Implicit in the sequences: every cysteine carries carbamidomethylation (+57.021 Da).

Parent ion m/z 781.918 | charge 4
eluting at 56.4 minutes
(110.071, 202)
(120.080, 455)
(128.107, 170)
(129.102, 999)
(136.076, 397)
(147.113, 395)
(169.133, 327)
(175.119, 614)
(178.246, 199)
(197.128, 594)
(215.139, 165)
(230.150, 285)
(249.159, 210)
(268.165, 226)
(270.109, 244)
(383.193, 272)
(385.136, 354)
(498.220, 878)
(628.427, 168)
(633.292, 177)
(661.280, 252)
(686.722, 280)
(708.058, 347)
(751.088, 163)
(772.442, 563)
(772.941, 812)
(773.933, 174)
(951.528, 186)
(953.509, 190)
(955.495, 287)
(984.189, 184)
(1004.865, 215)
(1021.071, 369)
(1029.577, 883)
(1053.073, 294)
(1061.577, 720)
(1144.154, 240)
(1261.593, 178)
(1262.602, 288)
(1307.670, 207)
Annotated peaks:
- 175.12: y1
- 628.43: y5
- 1061.58: y17^2
- 708.06: y17^3
- 197.13: b2
- 268.17: b3
- 383.19: b4
- 498.22: b5
- 661.28: b6
- 984.19: b25^3
- 1029.58: y17-64^2
- 1053.07: y17-17^2
- 169.13: a2
- 633.29: a6
- 215.14: internal-IT
- 230.15: internal-TK
- 120.08: imm(F)
- 136.08: imm(Y)
Top hit: [Delta:H(2)C(2)]-IGADDYITKPFSM[Oxidation]EELVFRIEAILRR 40%
Neutral mass: 3123.643 Da

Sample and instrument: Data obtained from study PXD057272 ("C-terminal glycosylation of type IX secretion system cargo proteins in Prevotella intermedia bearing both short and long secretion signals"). Derived from Prevotella intermedia ATCC 25611 = DSM 20706. Peptides were generated by digestion with trypsin. The instrument used was Orbitrap Fusion Lumos.